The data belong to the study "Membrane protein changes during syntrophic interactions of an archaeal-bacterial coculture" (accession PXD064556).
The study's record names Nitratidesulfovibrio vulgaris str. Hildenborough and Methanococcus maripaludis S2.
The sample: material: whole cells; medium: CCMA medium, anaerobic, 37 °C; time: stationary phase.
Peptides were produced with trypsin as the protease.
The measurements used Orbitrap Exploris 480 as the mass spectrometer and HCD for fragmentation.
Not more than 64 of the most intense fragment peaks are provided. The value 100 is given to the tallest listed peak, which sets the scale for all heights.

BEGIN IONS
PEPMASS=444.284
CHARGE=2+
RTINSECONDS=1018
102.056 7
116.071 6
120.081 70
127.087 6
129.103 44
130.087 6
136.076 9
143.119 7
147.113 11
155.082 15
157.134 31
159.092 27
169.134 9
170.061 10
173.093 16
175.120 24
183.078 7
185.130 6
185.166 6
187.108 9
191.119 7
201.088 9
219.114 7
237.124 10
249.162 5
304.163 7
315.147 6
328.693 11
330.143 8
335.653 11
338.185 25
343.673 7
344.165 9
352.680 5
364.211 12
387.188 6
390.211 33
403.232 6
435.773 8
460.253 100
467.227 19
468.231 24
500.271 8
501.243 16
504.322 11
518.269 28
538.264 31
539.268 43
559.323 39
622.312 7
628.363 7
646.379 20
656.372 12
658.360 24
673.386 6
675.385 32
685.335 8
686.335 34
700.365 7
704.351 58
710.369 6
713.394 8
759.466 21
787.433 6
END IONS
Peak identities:
ion	m/z
y1	147.113
y6	646.379
y7	759.466
b6	628.363
y1-18	129.103
y1-17	130.087
precursor-17^2+	435.773
Rank 1: KLGTDLLK
Confidence: highly likely, 85%
Runners-up: KIGTVELK, less likely, 5%
Different peptides fit this precursor.
Theoretical neutral mass: 886.5488 Da; Share of listed intensity explained: 11%; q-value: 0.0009; Taxon: Methanococcus maripaludis
Likely interfering peptide: KVYINGPVGVER, charge 3, m/z 444.26; its peaks: y1 175.120, y2 304.163, y3 403.232, y4 460.253, b4 504.322, y5 559.323, y6 656.372, b6 675.385, y7 713.394